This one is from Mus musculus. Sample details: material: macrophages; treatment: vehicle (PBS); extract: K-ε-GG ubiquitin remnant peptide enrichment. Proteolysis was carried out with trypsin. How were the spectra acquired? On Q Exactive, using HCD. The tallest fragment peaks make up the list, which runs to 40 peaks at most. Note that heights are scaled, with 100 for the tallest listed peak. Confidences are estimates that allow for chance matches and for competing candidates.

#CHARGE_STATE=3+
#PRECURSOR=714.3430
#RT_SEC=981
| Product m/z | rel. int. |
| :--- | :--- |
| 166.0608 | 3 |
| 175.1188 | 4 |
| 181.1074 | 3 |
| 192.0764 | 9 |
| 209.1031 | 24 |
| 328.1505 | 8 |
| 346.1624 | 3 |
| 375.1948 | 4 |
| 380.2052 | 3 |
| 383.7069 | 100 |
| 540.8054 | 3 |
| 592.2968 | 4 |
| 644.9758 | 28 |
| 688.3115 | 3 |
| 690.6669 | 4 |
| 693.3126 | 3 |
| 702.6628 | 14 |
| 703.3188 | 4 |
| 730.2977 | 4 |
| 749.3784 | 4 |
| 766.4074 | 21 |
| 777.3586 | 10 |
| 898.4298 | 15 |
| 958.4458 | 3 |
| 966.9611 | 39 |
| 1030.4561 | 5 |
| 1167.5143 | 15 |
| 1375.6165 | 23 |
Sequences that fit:
#1 AHHK(gg)FSETHADPHNSRR - 90%
Molecular formula: C89H133N35O28 | Error: +0.6 ppm | Matched intensity: 84% | Backbone bonds with an ion: 6 of 16 | Order not fixed by the main ion series: F5-D11, P12-R16
Identified fragments: 175.1188: y1, 181.1074: a2, 209.1031: b2, 328.1505: b3-H2O, 346.1624: b3, 375.1948: y6-NH3²⁺, 380.2052: int HK(gg), 383.7069: y6²⁺, 592.2968: int PHNSR, 644.9758: y15³⁺, 688.3115: b11²⁺, 690.6669: y16³⁺, 749.3784: y6-NH3, 766.4074: y6, 777.3586: y13²⁺, 898.4298: y14²⁺, 958.4458: y15-NH3²⁺, 966.9611: y15²⁺, 1375.6165: b11